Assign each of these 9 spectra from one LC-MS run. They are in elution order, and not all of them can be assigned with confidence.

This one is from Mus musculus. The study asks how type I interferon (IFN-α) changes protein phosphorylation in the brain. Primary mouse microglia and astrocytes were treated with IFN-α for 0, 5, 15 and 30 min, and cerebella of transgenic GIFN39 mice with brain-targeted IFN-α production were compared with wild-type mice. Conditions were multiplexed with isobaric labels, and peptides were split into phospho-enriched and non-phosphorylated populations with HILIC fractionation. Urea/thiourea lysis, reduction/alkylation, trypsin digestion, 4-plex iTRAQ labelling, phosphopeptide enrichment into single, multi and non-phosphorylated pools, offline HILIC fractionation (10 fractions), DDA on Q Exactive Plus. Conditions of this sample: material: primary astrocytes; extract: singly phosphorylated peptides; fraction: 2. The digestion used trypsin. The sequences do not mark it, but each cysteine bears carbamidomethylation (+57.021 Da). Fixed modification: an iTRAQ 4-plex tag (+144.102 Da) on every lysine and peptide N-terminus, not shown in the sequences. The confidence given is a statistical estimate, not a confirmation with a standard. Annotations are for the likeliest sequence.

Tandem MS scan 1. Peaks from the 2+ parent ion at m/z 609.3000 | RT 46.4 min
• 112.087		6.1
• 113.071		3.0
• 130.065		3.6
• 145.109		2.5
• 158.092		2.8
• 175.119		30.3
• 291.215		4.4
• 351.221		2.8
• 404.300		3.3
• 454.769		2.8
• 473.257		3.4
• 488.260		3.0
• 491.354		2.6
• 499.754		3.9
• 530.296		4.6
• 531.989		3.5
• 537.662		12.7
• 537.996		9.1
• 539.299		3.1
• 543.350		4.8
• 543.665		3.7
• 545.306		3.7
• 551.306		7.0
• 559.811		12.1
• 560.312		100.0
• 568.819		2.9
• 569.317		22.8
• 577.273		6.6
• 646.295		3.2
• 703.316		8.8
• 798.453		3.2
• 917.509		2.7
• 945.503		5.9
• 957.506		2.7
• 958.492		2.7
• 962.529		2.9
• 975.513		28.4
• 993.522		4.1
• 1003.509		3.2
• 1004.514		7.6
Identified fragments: precursor-98^2 at 560.31, y1 at 175.12, y6-98 at 703.32, y4 at 577.27, immonium R-17 at 112.09, b6-98 at 945.50, b3-98 at 543.35, b6-98^2 at 473.26, y5-98 at 646.30, y1-17 at 158.09, intact tag at 145.11
ID: KGS(+79.97)WSER
Posterior probability: 0.98
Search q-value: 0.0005
Species: Mus musculus

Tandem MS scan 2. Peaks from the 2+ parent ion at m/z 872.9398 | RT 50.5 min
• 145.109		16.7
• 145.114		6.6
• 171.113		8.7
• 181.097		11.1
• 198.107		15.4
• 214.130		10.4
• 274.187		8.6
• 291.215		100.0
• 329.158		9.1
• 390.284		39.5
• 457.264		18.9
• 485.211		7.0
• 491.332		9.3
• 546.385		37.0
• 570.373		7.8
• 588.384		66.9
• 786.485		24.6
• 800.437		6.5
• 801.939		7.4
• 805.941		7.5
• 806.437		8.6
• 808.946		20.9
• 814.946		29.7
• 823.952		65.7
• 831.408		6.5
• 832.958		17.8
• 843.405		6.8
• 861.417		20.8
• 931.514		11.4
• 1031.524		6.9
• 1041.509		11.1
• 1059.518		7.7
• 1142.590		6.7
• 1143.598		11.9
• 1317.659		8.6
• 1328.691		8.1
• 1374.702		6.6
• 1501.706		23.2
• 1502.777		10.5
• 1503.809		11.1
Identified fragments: y1 at 291.22, y4 at 588.38, precursor-98^2 at 823.95, y2 at 390.28, y6 at 786.49, b7-98 at 861.42, b3-98 at 457.26, intact tag at 145.11, y3 at 491.33, y1-17 at 274.19, y4-18 at 570.37, b9-98 at 1059.52
ID: RSS(+79.97)TSSEPTPTVK
Posterior probability: 0.35
Other possibilities: RS(+79.97)STSSEPTPTVK, 0.20; RSSTSS(+79.97)EPTPTVK, 0.15; RSSTS(+79.97)SEPTPTVK, 0.15
The peaks do not settle the modification site.
Species: Mus musculus

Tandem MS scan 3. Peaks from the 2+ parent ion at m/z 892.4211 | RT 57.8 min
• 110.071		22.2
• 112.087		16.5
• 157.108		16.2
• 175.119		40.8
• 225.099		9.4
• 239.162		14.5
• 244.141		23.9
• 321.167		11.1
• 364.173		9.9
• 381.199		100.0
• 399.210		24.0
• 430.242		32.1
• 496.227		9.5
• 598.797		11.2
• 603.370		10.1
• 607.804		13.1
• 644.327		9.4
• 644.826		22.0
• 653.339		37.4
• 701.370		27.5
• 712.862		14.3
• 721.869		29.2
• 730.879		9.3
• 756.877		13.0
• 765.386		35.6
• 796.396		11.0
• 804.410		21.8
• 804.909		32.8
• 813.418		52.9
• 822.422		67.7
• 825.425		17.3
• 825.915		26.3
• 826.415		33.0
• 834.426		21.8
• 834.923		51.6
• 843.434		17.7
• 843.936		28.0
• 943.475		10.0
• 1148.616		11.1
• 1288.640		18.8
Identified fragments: y3-98 at 381.20, y1 at 175.12, b10^2 at 653.34, b3 at 430.24, b11^2 at 721.87, precursor-98^2 iso1 at 843.94, b5 at 701.37, y2-98 at 244.14, immonium H at 110.07, b10-17^2 at 644.83, b10-17 at 1288.64, precursor-98^2 at 843.43, immonium R-17 at 112.09, y1-18 at 157.11, b11-18^2 at 712.86, y4-98 at 496.23, b10-18^2 at 644.33
ID: GLDRDFVSRDHS(+79.97)R
Posterior probability: 0.98
Species: Mus musculus

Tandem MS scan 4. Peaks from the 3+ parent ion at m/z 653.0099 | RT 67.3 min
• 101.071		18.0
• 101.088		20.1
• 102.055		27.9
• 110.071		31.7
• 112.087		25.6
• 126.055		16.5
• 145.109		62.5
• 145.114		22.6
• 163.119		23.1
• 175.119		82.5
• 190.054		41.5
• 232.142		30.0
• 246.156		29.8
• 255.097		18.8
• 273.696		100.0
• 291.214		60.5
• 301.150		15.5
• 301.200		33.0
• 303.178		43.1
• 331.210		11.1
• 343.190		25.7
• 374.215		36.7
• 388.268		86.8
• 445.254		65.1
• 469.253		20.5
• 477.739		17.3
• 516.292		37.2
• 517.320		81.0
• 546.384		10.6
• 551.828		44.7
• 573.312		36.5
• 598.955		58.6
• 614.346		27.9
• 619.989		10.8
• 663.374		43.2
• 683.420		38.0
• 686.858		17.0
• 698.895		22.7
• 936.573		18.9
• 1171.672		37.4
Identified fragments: y2 at 388.27, y8^2 at 517.32, b3 at 445.25, intact tag at 145.11, y1 at 291.21, y9-98^2 at 551.83, y5 at 683.42, b4 at 516.29, b2 at 374.22, b5 at 573.31, b1 at 246.16, immonium R-17 at 112.09, y7 at 936.57, immonium Q at 101.07
ID: TQAAGPSS(+79.97)PPRPPTPK
Posterior probability: 0.95
Species: Mus musculus

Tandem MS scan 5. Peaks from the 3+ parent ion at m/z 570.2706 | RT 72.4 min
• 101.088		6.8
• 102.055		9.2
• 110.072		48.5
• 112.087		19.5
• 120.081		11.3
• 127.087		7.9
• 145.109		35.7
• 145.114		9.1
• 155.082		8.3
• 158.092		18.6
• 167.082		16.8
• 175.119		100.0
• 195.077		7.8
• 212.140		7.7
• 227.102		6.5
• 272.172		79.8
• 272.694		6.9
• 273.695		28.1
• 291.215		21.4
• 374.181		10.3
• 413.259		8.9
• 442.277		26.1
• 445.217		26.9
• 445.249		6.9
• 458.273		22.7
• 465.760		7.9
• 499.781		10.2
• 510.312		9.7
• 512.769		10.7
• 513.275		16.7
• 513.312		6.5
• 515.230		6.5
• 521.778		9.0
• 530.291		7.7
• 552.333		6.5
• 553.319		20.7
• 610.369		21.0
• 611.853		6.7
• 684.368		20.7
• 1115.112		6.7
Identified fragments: y1 at 175.12, intact tag at 145.11, b3 at 445.22, y4 at 442.28, immonium R-17 at 112.09, y1-17 at 158.09, b2 at 374.18
ID: NDAPT(+79.97)PGTSTTPGLR
Posterior probability: 0.30
Other possibilities: NDAPTPGTSTT(+79.97)PGLR, 0.30; NDAPTPGTS(+79.97)TTPGLR, 0.10; NDAPTPGTST(+79.97)TPGLR, 0.05
The peaks do not settle the modification site.
Species: Mus musculus

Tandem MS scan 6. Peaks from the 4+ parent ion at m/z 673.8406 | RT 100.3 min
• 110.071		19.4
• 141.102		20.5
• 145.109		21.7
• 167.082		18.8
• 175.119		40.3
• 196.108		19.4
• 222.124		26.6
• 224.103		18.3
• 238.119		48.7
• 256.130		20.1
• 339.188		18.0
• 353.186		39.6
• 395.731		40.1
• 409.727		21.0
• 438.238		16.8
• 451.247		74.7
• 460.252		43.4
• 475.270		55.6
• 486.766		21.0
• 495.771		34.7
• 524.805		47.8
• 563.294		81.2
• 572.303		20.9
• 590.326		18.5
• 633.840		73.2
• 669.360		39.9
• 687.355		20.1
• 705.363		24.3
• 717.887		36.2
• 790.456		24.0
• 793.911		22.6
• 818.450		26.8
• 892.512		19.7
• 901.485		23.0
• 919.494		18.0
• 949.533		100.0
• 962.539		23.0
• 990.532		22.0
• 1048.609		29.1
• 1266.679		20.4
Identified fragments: y8 at 949.53, y5 at 563.29, b7-18^2 at 451.25, y11^2 at 633.84, y8^2 at 475.27, internal PAS-18 at 238.12, y9^2 at 524.81, b7^2 at 460.25, y1 at 175.12, y12^2 at 669.36, b5^2 at 353.19, y13^2 at 717.89, b8^2 at 495.77, y9 at 1048.61, b6 at 818.45, b5 at 705.36, a6 at 790.46, a8 at 962.54, b7-18 at 901.49, b8 at 990.53, intact tag at 145.11, b6^2 at 409.73, b8-18^2 at 486.77, y11 at 1266.68, internal PAS at 256.13, b5-18 at 687.36, y7 at 892.51, y3-18^2 at 196.11, y10^2 at 590.33, b7 at 919.49
ID: SRTESITATS(+79.97)PASMVGGKPGSFR
Posterior probability: 0.90
Other possibilities: SRTESITAT(+79.97)SPASMVGGKPGSFR, 0.05
The peaks do not settle the modification site.
Species: Mus musculus

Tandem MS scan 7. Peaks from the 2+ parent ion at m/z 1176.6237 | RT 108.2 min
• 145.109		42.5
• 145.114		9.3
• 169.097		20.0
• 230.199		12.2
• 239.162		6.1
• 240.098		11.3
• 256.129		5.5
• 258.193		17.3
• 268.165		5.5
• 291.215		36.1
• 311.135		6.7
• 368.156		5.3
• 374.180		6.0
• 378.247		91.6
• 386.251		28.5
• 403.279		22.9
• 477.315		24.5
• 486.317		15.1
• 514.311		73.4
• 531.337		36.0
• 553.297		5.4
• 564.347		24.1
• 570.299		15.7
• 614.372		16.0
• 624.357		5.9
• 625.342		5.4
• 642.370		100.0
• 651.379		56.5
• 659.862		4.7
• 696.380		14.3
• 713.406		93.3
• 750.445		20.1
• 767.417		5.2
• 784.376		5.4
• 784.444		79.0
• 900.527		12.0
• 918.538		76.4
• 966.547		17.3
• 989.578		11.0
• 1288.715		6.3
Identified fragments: b4 at 642.37, b5 at 713.41, y2 at 378.25, b6 at 784.44, y8 at 918.54, b3 at 514.31, y5 at 651.38, intact tag at 145.11, y1 at 291.22, b2 at 386.25, y3 at 477.32, y4 at 564.35, y6 at 750.45, internal AP at 169.10, b8-98 at 966.55, b1 at 258.19, a4 at 614.37, a3 at 486.32, b5-17 at 696.38, a1 at 230.20, y8-18 at 900.53, y9 at 989.58, y12 at 1288.72, b4-18 at 624.36, internal PAV at 268.17, b4-17 at 625.34, b6-17 at 767.42
ID: LQQQAALS(+79.97)PTTAPAVSSVSK
Posterior probability: 0.98
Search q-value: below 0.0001
Species: Mus musculus

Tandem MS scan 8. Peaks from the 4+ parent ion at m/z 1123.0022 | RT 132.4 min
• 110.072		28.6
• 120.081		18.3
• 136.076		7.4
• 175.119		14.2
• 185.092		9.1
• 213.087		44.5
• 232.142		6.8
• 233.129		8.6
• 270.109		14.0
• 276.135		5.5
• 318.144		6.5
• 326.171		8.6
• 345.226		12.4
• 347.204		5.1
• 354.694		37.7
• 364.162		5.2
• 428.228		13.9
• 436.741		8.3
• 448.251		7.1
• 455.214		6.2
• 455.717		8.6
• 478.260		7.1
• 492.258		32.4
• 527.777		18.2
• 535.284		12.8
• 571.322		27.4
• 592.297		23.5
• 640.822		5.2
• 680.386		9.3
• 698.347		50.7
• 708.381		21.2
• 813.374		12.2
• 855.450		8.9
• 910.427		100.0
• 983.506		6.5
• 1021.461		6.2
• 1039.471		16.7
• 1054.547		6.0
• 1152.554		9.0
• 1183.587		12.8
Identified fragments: y8 at 910.43, y6 at 698.35, internal PD at 213.09, b5^2 at 354.69, b7^2 at 492.26, immonium H at 110.07, b4 at 571.32, b9^2 at 592.30, b5 at 708.38, immonium F at 120.08, b8^2 at 527.78, y9 at 1039.47, y1 at 175.12, internal GPD at 270.11, b6^2 at 428.23, b9 at 1183.59, y5 at 535.28, b2 at 345.23, y7 at 813.37, a5 at 680.39, internal PD-28 at 185.09, y10 at 1152.55, b6 at 855.45, y8^2 at 455.72, internal PDL at 326.17, immonium Y at 136.08, y4 at 448.25, b1 at 232.14, b7 at 983.51, internal PYG at 318.14, internal PDLE at 455.21, y9-18 at 1021.46, b8 at 1054.55, internal FQ at 276.14, b10^2 at 640.82, internal PEH at 364.16, y3 at 347.20
ID: SLPEHFQAEPYGLEDDTRS(+79.97)LAADDEGGPDLEPDYSTATR
Posterior probability: 0.50
Other possibilities: SLPEHFQAEPYGLEDDT(+79.97)RSLAADDEGGPDLEPDYSTATR, 0.30; SLPEHFQAEPY(+79.97)GLEDDTRSLAADDEGGPDLEPDYSTATR, 0.10
The peaks do not settle the modification site.
Species: Mus musculus

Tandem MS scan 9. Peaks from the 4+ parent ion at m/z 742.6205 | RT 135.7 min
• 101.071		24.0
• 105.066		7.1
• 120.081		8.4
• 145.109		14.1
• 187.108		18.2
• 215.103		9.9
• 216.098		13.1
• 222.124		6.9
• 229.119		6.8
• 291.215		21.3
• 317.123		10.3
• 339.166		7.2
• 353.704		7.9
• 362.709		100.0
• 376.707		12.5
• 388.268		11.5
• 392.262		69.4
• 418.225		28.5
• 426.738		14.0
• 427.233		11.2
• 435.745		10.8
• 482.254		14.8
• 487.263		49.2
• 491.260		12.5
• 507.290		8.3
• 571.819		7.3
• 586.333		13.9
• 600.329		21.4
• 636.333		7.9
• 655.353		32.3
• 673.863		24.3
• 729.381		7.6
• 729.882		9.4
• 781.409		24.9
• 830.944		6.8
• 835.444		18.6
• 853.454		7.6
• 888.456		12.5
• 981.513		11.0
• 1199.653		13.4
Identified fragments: y2 at 392.26, b4 at 487.26, b6-98 at 655.35, y11^2 at 781.41, y9^2 at 673.86, immonium Q at 101.07, y8^2 at 600.33, y1 at 291.22, internal VS at 187.11, intact tag at 145.11, b5 at 586.33, y8 at 1199.65, internal SQ at 216.10, y13^2 at 888.46, b9-98 at 981.51, internal DV at 215.10, y10-17^2 iso1 at 729.88, immonium F at 120.08, y3 at 507.29, y4 at 636.33, b8-98 at 853.45, y10-17^2 at 729.38, y7^2 at 571.82, internal ID at 229.12, y12^2 at 830.94
ID: LGGDVS(+79.97)PTQIDVSQFGSFKEDTK
Posterior probability: 0.95
Species: Mus musculus